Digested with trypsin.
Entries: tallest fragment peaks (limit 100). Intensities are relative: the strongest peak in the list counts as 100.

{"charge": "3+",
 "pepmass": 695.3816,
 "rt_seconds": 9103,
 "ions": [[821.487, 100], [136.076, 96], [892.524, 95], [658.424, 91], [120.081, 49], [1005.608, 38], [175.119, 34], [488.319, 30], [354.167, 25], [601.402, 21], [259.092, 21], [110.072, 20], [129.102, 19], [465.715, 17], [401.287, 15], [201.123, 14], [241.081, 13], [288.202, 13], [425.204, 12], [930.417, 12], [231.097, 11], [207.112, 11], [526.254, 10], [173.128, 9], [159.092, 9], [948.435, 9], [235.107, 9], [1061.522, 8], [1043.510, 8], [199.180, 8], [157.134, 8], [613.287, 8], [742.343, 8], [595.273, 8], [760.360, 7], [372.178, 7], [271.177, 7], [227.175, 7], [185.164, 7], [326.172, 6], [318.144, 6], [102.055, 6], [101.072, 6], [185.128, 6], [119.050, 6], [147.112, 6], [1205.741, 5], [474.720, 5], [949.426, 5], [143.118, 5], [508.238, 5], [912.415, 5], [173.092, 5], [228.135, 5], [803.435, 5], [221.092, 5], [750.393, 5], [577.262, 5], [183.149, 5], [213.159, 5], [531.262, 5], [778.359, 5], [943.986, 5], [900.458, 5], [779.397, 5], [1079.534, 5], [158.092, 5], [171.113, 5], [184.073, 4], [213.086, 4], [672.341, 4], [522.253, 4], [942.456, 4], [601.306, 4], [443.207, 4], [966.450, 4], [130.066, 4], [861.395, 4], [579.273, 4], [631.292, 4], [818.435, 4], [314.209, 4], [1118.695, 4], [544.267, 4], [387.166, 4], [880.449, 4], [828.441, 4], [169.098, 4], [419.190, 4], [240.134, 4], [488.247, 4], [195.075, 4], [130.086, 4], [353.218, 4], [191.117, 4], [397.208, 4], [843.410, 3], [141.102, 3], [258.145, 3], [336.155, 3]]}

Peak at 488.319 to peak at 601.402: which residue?
The residue matching the gap of 113.083 is leucine or isoleucine (L/I), residue mass 113.084.

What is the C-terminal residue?
Arginine, symbol R.

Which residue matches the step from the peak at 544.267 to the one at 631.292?
The step is 87.025; serine (S) has residue mass 87.032 and matches it.

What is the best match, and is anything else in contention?
EELATSFTSLLAYGLSLIR (almost certain)

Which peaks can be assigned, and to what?
102.06 (a1), 120.08 (imm. F), 136.08 (imm. Y), 143.12 (int. GL-CO), 157.13 (int. LA-CO), 158.09 (y1-NH3), 171.11 (int. GL), 173.09 (int. AT), 173.13 (int. SL-CO), 175.12 (y1), 185.13 (int. LA), 199.18 (int. LL-CO), 201.12 (int. SL), 207.11 (int. SF-CO), 221.09 (int. YG), 227.18 (int. LL), 231.10 (a2), 235.11 (int. SF), 240.13 (int. GLS-H2O), 241.08 (b2-H2O), 258.15 (int. GLS), 259.09 (b2), 271.18 (y2-NH3), 288.20 (y2), 314.21 (int. SLL), 318.14 (int. TSF-H2O), 336.16 (int. TSF), 354.17 (b3-H2O), 372.18 (b3), 401.29 (y3), 425.20 (b4-H2O), 488.32 (y4), 526.25 (b5-H2O), 544.27 (b5), 601.40 (y5), 613.29 (b6-H2O), 631.29 (b6), 658.42 (y6), 778.36 (b7), 821.49 (y7), 861.40 (b8-H2O), 892.52 (y8), 948.44 (b9-H2O), 966.45 (b9), 1005.61 (y9), 1061.52 (b10-H2O), 1079.53 (b10), 1118.70 (y10)

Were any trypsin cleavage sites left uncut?
It has none.

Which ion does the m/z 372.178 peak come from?
The signal at m/z 372.178 corresponds to b3, namely the first 3 residues (EEL), charge 1+.